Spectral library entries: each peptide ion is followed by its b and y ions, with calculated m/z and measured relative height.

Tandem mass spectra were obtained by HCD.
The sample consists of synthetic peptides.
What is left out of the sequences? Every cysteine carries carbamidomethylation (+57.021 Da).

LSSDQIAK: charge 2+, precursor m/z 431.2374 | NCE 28
(147.113, 4%)(y1) (201.123, 24%)(b2) (218.150, 8%)(y2) (331.234, 5%)(y3) (459.293, 7%)(y4) (531.241, 5%)(b5) (574.320, 8%)(y5) (644.325, 1%)(b6)
(661.352, 75%)(y6) (748.384, 100%)(y7)

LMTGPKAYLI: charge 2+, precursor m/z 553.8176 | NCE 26
(132.102, 80%)(y1) (245.132, 39%)(b2) (245.186, 28%)(y2) (346.180, 8%)(b3) (403.201, 2%)(b4) (431.728, 7%)(b8^2+) (488.270, 10%)(b9^2+) (628.349, 3%)(b6)
(699.386, 11%)(b7) (704.434, 15%)(y6) (761.456, 21%)(y7) (975.533, 100%)(b9) (993.544, 11%)(y9)

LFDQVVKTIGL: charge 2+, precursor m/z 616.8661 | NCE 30
(132.102, 27%)(y1) (189.123, 88%)(y2) (261.160, 82%)(b2) (302.207, 10%)(y3) (376.187, 53%)(b3) (403.255, 9%)(y4) (504.245, 19%)(b4) (531.350, 68%)(y5)
(603.314, 40%)(b5) (630.419, 100%)(y6) (729.487, 57%)(y7) (857.545, 28%)(y8) (931.525, 47%)(b8) (972.572, 74%)(y9) (1044.609, 13%)(b9) (1101.630, 11%)(b10)

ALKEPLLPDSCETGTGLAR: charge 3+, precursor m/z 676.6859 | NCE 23
(185.128, 2%)(b2) (246.156, 1%)(y2) (313.223, 2%)(b3) (383.247, 2%)(b7^2+) (416.262, 2%)(y4) (442.266, 3%)(b4) (482.729, 5%)(y9^2+) (489.287, 2%)(b9^2+)
(517.309, 2%)(y5) (526.245, 2%)(y10^2+) (532.803, 3%)(b10^2+) (574.331, 9%)(y6) (612.818, 2%)(b11^2+) (632.285, 76%)(y12^2+) (652.403, 7%)(b6) (675.378, 11%)(y7)
(677.340, 100%)(b12^2+) (688.827, 9%)(y13^2+) (727.863, 3%)(b13^2+) (765.487, 36%)(b7) (793.896, 4%)(y15^2+) (804.421, 10%)(y8) (858.417, 2%)(y16^2+) (922.465, 5%)(y17^2+)
(964.452, 5%)(y9) (977.567, 2%)(b9) (1051.484, 2%)(y10) (1064.599, 3%)(b10) (1166.511, 2%)(y11) (1263.563, 4%)(y12)

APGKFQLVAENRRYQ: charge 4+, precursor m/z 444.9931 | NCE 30
(147.076, 4%)(y1) (169.097, 8%)(b2) (315.174, 4%)(b6^2+) (368.696, 32%)(y5^2+) (433.217, 4%)(y6^2+) (468.736, 45%)(y7^2+) (517.951, 11%)(y12^3+) (518.270, 70%)(y8^2+)
(536.958, 58%)(y13^3+) (569.309, 85%)(y14^3+) (574.812, 53%)(y9^2+) (638.841, 40%)(y10^2+) (712.376, 100%)(y11^2+) (776.423, 9%)(y12^2+) (804.934, 32%)(y13^2+)

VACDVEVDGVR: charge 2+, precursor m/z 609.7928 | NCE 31
(171.113, 27%)(b2) (175.119, 13%)(y1) (274.187, 1%)(y2) (331.143, 11%)(b3) (331.209, 56%)(y3) (446.170, 17%)(b4) (446.236, 24%)(y4) (524.740, 27%)(y9^2+)
(545.304, 45%)(y5) (560.259, 2%)(y10^2+) (674.347, 100%)(y6) (773.415, 66%)(y7) (888.442, 95%)(y8) (1048.473, 75%)(y9) (1119.510, 31%)(y10)

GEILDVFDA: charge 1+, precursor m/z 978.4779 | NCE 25
(187.071, 4%)(b2) (205.082, 2%)(y2) (300.155, 38%)(b3) (352.150, 12%)(y3) (413.239, 14%)(b4) (451.219, 7%)(y4) (528.266, 46%)(b5) (566.246, 7%)(y5)
(627.335, 100%)(b6) (679.330, 10%)(y6) (774.403, 35%)(b7) (792.414, 4%)(y7) (889.430, 16%)(b8)